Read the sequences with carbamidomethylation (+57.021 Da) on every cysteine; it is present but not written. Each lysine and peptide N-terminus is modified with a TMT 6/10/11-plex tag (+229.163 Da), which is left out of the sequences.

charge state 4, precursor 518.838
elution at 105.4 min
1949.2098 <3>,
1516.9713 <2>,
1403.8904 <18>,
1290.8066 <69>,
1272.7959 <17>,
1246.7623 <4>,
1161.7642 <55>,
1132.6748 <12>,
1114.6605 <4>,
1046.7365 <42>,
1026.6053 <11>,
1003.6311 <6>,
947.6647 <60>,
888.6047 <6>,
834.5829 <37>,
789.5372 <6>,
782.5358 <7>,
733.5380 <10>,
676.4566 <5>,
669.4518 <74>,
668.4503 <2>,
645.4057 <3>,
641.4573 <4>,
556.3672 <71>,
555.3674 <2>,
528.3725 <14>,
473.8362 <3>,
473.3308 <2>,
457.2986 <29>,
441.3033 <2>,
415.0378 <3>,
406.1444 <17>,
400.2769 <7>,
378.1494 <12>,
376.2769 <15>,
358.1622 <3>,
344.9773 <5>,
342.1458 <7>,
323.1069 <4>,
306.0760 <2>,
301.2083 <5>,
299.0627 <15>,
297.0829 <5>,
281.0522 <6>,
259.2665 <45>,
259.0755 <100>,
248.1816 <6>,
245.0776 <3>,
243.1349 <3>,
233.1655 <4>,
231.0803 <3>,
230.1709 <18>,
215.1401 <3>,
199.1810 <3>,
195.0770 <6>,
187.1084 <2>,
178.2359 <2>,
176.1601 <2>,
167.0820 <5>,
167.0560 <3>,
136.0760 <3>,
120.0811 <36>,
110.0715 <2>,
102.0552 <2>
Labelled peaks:
669.4518	b5
556.3672	b4
1290.8066	y7
947.6647	y4
1161.7642	y6
1046.7365	y5
834.5829	y3
457.2986	b3
1403.8904	y8
230.1709	tag ion
1272.7959	y7-18
376.2769	y1
528.3725	a4
1026.6053	b8
733.5380	y2
400.2769	b2
782.5358	b6
301.2083	b1
641.4573	a5
358.1622	int IED
215.1401	int LT
245.0776	int ED
243.1349	int IE
1516.9713	y9
102.0552	immonium E
Proposed peptide: AVGVLIEDVLTKK
Chance of being right: 0.99
Modifications: only the fixed ones
Formula: C87[13C]12H173N18[15N]3O25
Share of listed intensity explained: 62%
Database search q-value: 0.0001
Organism: Bacillus subtilis

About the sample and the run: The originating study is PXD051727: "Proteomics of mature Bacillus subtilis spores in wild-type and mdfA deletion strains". The biological material was derived from Bacillus subtilis PY79. Sample conditions: strain: PY79; material: mature spores; extract: high pH reversed-phase peptide fraction; fraction: 6. Enzyme used for proteolysis: trypsin. The instrument in this experiment was Orbitrap Fusion.